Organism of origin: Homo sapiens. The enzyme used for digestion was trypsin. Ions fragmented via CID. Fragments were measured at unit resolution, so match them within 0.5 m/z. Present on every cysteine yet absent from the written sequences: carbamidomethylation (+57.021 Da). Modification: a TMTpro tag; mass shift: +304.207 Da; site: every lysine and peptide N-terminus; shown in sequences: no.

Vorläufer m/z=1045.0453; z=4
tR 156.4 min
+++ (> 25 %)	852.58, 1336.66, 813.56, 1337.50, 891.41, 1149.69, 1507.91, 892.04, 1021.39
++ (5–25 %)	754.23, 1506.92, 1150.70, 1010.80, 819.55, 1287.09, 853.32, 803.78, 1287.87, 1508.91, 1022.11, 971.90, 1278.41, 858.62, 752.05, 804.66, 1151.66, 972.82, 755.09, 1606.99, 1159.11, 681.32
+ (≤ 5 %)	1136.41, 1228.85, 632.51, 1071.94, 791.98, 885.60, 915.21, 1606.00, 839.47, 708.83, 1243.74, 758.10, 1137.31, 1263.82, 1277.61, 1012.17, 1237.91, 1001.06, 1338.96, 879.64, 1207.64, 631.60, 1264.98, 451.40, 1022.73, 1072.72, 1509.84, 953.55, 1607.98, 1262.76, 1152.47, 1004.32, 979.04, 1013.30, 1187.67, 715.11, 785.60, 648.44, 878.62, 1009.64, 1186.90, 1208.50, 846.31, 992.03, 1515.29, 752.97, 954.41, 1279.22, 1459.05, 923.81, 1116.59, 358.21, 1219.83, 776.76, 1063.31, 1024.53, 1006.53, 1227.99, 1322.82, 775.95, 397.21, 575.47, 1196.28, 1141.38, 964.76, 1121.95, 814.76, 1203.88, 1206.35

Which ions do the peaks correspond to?
839.47 -> y7 | 953.55 -> y8 +N | 1149.69 -> y10 +PV | 1262.76 -> y11 +L | 1506.92 -> y13 +PF | 754.23 -> y13²⁺ | 1606.00 -> y14 +V | 803.78 -> y14²⁺ | 853.32 -> y15²⁺ +V | 879.64 -> b13²⁺ | 915.21 -> b14²⁺ +A | 971.90 -> b15²⁺ +L | 1021.39 -> b16²⁺ +V | 1287.09 -> b21²⁺ | 1336.66 -> b22²⁺ +V | 954.41 -> y8 iso1 | 1150.70 -> y10 iso1 | 1507.91 -> y13 iso1

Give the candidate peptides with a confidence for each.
{"ETDAVWLATQNHSALVTETTVVPFLPVNPEYSSTR": 0.99}

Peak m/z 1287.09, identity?
That peak, m/z 1287.09, is b21²⁺: the first 21 residues (ETDAVWLATQNHSALVTETTV), charge 2+.

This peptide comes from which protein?
ARF GTPase-activating protein GIT2 (GIT2, Q14161), residues 293 to 327.

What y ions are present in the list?
y7, y8, y10, y11, y13, y14 and y15.

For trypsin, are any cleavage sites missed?
None were missed.